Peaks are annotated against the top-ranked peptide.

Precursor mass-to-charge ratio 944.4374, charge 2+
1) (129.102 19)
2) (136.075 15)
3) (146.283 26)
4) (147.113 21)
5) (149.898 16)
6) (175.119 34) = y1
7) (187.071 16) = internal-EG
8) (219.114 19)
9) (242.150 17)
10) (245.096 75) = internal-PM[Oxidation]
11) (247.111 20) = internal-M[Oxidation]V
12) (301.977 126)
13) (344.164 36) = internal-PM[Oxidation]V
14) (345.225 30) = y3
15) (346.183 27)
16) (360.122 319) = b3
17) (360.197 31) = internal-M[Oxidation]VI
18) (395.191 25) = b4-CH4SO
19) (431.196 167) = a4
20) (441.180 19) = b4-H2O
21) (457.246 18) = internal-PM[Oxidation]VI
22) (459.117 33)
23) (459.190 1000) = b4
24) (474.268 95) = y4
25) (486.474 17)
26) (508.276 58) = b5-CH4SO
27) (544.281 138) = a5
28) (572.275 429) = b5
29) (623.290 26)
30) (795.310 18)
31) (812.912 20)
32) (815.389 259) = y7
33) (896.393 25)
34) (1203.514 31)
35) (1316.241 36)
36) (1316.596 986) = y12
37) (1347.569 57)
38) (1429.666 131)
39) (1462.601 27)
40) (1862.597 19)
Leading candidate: DPM[Oxidation]VIPSTTDPEDEGLR [90%]
Modifications: oxidation on M3; Elemental formula: C78H126N20O32S; Calculated monoisotopic mass: 1886.8568 Da; Neutral mass: 1886.860 Da; Order not fixed by the main ion series: D1-M3, P6-D10, P11-D13, G15-L16

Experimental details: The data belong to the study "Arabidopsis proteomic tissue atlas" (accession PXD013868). Sample species: Arabidopsis thaliana. Sample details: strain: Columbia-0; genotype: wild type. The protease here was trypsin. Instrument: Q Exactive HF, HCD.